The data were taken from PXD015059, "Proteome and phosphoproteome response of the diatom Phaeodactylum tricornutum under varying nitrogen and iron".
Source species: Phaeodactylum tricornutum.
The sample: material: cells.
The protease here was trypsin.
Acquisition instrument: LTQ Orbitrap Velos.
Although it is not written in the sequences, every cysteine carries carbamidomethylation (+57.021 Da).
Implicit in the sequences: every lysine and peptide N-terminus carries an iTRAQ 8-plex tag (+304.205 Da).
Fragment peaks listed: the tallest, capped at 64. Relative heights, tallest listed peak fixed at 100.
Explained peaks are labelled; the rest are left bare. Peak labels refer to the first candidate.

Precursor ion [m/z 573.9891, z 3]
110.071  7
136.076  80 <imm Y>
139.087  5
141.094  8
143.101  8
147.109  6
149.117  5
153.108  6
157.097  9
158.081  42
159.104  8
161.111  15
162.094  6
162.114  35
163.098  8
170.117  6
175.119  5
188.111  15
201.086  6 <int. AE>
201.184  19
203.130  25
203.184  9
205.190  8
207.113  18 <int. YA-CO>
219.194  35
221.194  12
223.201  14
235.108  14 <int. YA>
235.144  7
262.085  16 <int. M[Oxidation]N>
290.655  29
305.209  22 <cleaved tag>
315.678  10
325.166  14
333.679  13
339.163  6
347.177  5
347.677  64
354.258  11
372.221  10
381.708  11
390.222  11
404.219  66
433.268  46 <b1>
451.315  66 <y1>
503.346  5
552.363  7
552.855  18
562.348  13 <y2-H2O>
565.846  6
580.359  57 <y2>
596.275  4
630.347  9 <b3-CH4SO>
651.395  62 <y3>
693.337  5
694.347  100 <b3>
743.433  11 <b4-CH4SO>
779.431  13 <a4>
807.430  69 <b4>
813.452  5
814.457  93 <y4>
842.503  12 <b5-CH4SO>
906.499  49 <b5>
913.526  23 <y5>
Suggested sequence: QM[Oxidation]NLVYAEK, probability 99%
PTMs: oxidation on M2 | Formula: C62[13C]14H126N18[15N]2O22S | Precursor error: -1.9 ppm | Explained intensity: 56% | Cleavages seen: 7 of 8 | Taxon: Phaeodactylum tricornutum | Measured neutral mass: 1718.945 Da